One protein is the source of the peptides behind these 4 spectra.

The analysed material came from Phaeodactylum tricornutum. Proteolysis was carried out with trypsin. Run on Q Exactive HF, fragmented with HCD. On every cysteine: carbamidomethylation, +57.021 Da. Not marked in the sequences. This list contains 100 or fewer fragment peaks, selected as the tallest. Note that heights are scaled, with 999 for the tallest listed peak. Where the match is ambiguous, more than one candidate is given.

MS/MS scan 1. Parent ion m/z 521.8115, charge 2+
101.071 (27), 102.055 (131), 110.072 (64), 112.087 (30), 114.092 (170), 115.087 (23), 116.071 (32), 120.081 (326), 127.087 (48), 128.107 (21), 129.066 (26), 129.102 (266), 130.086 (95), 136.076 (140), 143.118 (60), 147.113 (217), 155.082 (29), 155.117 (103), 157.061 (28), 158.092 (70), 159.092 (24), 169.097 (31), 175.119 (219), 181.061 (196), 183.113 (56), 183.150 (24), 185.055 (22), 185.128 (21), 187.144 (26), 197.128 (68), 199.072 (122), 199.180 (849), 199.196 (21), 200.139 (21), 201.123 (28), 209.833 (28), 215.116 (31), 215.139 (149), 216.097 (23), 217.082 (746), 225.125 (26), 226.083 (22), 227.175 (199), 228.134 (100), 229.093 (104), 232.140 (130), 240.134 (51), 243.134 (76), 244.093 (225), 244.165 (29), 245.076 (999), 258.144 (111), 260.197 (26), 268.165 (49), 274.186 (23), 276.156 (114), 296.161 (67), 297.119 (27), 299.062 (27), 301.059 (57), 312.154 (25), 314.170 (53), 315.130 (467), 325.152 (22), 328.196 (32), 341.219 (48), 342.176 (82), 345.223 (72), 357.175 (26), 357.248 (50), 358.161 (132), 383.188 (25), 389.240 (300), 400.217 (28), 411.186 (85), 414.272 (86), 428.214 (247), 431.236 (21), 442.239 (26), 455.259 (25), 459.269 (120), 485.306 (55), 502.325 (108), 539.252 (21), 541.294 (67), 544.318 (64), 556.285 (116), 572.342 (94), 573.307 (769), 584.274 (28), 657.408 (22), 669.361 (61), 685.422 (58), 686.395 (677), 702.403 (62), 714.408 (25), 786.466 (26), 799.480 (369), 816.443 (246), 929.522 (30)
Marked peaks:
y_1: 147.113
y_2: 276.156
y_3: 389.240
y_4: 502.325
y_6: 702.403
y_7: 816.443
y_8: 929.522
b_2: 227.175
b_3: 341.219
b_5: 541.294
y_1-H2O: 129.102
y_1-NH3: 130.086
y_2-H2O: 258.144
y_7-NH3 2+: 400.217
a_2: 199.180
EAI-H2O internal: 296.161
NEA-H2O internal: 297.119
EAI internal: 314.170
NEA internal: 315.130
INE internal: 357.175
INEA internal: 428.214
E immonium: 102.055
Suggested sequence: IINEAILEK (0.99)
Probably co-isolated: DELINNLGR, charge 2, m/z 522.28; its peaks: y_1 175.119, y_2 232.140, b_2 245.076, y_3 345.223, b_3 358.161, y_4 459.269, y_5 573.307, y_6 686.395, y_7 799.480

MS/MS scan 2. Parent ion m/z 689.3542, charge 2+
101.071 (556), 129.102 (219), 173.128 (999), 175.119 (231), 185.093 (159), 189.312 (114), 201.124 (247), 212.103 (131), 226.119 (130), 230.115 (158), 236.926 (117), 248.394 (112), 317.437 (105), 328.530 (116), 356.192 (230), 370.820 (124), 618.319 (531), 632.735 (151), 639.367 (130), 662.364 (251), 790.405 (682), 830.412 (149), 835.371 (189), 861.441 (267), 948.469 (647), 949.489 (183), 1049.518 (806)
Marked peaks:
y_1: 175.119
y_6: 618.319
y_8: 790.405
y_9: 861.441
y_10: 948.469
y_11: 1049.518
b_2: 201.124
y_3-NH3: 356.192
a_2: 173.128
QT-H2O internal: 212.103
QT internal: 230.115
Q immonium: 101.071
Suggested sequence: SLQTSATASSAPTR (0.99)

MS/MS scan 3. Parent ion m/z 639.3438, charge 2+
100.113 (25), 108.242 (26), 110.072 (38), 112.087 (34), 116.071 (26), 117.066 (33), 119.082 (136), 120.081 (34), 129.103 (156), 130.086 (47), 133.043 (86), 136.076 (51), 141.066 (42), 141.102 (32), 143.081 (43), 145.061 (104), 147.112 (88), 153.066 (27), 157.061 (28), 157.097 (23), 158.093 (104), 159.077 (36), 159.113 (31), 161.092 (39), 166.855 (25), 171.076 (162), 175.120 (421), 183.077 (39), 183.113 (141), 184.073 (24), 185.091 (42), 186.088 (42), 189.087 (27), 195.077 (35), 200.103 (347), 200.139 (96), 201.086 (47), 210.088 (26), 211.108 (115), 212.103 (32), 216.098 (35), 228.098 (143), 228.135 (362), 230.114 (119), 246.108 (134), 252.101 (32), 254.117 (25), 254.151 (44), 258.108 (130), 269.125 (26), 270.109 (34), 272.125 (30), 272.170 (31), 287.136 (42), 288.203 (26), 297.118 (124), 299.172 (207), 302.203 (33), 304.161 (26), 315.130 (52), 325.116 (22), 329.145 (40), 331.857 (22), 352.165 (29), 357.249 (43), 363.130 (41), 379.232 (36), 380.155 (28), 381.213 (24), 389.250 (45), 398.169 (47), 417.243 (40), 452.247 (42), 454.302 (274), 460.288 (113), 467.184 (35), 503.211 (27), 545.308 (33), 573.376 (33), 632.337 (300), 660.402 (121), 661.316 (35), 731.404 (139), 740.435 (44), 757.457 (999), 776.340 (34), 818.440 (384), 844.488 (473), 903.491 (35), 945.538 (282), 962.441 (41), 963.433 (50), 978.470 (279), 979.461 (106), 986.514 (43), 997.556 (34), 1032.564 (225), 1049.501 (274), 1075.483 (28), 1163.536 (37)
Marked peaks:
y_1: 175.120
y_2: 288.203
y_3: 389.250
y_4: 460.288
y_5: 573.376
y_6: 660.402
y_7: 757.457
y_7 2+: 379.232
y_8: 844.488
y_9: 945.538
y_10: 1032.564
b_2: 145.061
b_3: 246.108
y_1-NH3: 158.093
y_7-NH3: 740.435
b_3-H2O: 228.098
b_4-H2O: 315.130
b_6-H2O: 503.211
a_2: 117.066
SPS internal: 272.125
R-NH3 immonium: 112.087
Suggested sequence: SGTSTSPSLATLR (0.90)
Probably co-isolated: LNACSVSQLER, charge 2, m/z 638.82; its peaks: b_2 228.135, b_3 299.172, y_2 304.161, y_3 417.243, y_4 545.308, y_5 632.337, y_6 731.404, y_7 818.440, y_8 978.470, y_9 1049.501

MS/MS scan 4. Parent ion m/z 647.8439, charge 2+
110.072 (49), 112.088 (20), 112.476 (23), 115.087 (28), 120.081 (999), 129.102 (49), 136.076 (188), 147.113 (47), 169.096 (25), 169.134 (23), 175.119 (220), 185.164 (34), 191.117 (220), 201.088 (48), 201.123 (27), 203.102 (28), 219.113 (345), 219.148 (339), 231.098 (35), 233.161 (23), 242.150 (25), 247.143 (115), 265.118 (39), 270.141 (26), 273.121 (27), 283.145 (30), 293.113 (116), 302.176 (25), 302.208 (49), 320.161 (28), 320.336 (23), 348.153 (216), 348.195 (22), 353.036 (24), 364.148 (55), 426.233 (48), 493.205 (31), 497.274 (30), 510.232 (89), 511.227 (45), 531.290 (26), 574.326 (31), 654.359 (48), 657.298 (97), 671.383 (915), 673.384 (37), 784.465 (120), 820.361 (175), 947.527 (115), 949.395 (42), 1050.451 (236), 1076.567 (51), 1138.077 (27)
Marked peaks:
y_1: 175.119
y_5: 574.326
y_6: 671.383
y_7: 784.465
y_8: 947.527
y_9: 1076.567
b_2: 219.113
b_3: 348.153
b_4: 511.227
y_6-NH3: 654.359
b_4-H2O: 493.205
a_2: 191.117
a_3: 320.161
AE internal: 201.088
SL internal: 201.123
LQ internal: 242.150
EY-CO internal: 265.118
EY internal: 293.113
AEY internal: 364.148
PSLQ internal: 426.233
PSLQA internal: 497.274
R-NH3 immonium: 112.088
F immonium: 120.081
Y immonium: 136.076
Suggested sequence: FAEYIPSLQAR (0.99)

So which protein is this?
Cytidyltransferase-like domain-containing protein (PHATRDRAFT_48302, B7G6N9).

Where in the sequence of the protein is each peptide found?
IINEAILEK (88-96), SGTSTSPSLATLR (117-129), FAEYIPSLQAR (384-394), SLQTSATASSAPTR (483-496).

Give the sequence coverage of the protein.
They cover 9% of the protein, 47 of its 549 residues.